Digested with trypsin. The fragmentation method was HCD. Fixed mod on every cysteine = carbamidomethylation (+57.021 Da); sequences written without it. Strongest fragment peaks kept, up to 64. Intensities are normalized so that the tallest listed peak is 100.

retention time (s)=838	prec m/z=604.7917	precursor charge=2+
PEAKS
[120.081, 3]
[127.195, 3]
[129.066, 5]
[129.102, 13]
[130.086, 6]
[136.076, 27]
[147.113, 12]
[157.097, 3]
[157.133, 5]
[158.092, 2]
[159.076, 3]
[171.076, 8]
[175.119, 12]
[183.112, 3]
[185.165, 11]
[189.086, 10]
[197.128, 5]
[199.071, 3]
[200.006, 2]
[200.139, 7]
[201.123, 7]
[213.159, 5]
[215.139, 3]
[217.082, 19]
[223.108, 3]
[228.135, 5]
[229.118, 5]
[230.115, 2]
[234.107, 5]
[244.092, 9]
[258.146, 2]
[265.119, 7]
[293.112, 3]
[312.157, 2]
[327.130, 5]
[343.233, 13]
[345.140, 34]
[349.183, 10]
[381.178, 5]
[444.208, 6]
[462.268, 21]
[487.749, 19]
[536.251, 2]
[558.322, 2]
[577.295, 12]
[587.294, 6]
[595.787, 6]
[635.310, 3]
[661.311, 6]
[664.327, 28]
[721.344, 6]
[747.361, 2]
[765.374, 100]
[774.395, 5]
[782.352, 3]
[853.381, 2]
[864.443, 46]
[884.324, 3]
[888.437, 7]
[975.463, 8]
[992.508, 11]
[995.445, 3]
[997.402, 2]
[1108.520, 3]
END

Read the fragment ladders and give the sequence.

With a charge of 2+, the precursor at m/z 604.7917 amounts to 1207.569 Da as a neutral molecule.

The y series is read from the C-terminus and starts from water plus a proton (19.018):
y1 175.119: +156.101 = R
y3 349.183: +174.064 = tentatively S + S
y4 462.268: +113.085 = L/I
y5 577.295: +115.027 = D
y6 664.327: +87.032 = S
y7 765.374: +101.047 = T
y8 864.443: +99.069 = V
y9 992.508: +128.065 = Q
Last y ion to MH+: 216.07 = a gap (could be D + T, or E + S, in either order)

Stepping through the b ions from the N-terminus, beginning from a proton (1.007):
b2 217.082: +216.075 = a gap (could be D + T, or E + S, in either order)
b3 345.140: +128.058 = Q
b4 444.208: +99.068 = V

So far the sequence reads {216.075}QVTSDL{174.064}R, with masses in place of the unread parts. L = Leu or Ile.

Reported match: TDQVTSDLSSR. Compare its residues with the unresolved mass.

- TD: calculated 216.075, observed 216.075
- SS: calculated 174.064, observed 174.064
Total: 1207.568 Da calculated, 1207.569 Da from the precursor.

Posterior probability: 99%
Peak annotations: 765.374 y7; 864.443 y8; 345.140 b3; 664.327 y6; 462.268 y4; 217.082 b2; 487.749 y9-H2O²⁺; 175.119 y1; 577.295 y5; 992.508 y9; 349.183 y3; 189.086 a2; 244.092 int(DQ); 200.139 int(QV-CO); 201.123 int(VT); 595.787 parent-H2O²⁺; 444.208 b4; 229.118 int(DL); 228.135 int(QV); 327.130 b3-H2O; 183.112 int(VT-H2O); 199.071 b2-H2O; 747.361 y7-H2O; 158.092 y1-NH3